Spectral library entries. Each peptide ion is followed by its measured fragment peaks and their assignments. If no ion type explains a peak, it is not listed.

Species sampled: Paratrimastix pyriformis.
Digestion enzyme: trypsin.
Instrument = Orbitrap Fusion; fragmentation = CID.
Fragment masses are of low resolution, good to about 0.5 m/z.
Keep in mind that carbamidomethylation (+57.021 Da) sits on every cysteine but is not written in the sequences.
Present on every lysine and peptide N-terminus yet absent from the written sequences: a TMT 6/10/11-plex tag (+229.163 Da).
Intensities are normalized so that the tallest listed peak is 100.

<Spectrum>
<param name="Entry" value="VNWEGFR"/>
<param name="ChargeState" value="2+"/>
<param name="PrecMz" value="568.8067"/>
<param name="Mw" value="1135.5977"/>
<mzs>758.4 560.0 379.3 808.4 815.4 962.5 629.3 443.2 329.3 301.3 730.4 175.1 508.4 791.3 305.2 694.3</mzs>
<intensities>100 93 75 34 31 28 24 18 15 14 11 11 10 9 9 9</intensities>
<annotation>"b4" "precursor-H2O++" "y3" "y6" "b5" "b6" "b3" "b2" "b1" "a1" "a4" "y1" "y4" "y6-NH3" "y2-NH3" "y5"</annotation>
</Spectrum>
Posterior probability: 99%

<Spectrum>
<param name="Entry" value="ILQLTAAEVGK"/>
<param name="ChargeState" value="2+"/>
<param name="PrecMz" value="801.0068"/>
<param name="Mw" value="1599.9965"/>
<mzs>904.6 584.4 1259.0 697.5 732.4 1069.8 1017.7 532.3 1146.0 792.2 433.3 456.3 343.3 661.4 940.8 1168.8 869.6 315.3 851.7 376.3 780.5 1128.7 669.5 1225.9 556.4 643.4 1127.6 1169.7 585.5 428.4 886.5 841.6 1041.8 533.4 870.8 434.3 999.7 457.4</mzs>
<intensities>100 90 87 80 64 64 59 58 58 55 51 48 43 42 41 38 35 23 21 15 14 14 10 10 9 7 6 5 5 5 4 4 4 3 3 3 3 3</intensities>
<annotation>"y7" "b3" "y10" "b4" "y5" "b8" "y8" "y3" "y9" "precursor-H2O++" "y2" "b2" "b1" "y4" "b7" "b9" "b6" "a1" "b6-H2O" "y1" "b5-H2O" "y9-NH3" "a4" "b10" "a3" "y4-H2O" "y9-H2O" "b9 13C" "b3 13C" "a2" "y7-H2O" "a6" "a8" "y3 13C" "b6 13C" "y2 13C" "y8-H2O" "b2 13C"</annotation>
</Spectrum>
Posterior probability: 99%

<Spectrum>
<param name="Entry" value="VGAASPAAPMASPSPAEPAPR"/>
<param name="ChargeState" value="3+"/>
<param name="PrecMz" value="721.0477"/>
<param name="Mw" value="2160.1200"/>
<mzs>854.6 654.4 921.5 577.4 620.8 440.3 1008.6 645.4 461.3 737.4 1240.7 922.6 806.5 689.9 615.3 504.7 369.2 541.8 427.8 861.4 783.5 1307.7 1079.5 531.3 1153.6 1082.6 1009.7 611.8 569.3 272.2 528.3 945.6 1080.6 694.5</mzs>
<intensities>100 73 65 47 44 27 26 24 22 16 16 14 13 12 12 12 12 11 10 9 9 7 6 6 6 6 5 5 4 4 4 4 3 3</intensities>
<annotation>"b8" "y13++" "y9" "b11++" "b12++" "y4" "y10" "y13-H2O++" "y9++" "y7" "b12" "y9 13C" "y8-H2O" "y14++" "b5" "y10++" "y7++ or b2-NH3" "b10++" "b8++" "b17++" "b7" "y13" "y11" "y11-H2O++" "b11" "b10" "y10 13C" "b12-H2O++" "y5" "y2" "b4" "b19++" "y11 13C" "b6-H2O"</annotation>
</Spectrum>
Posterior probability: 99%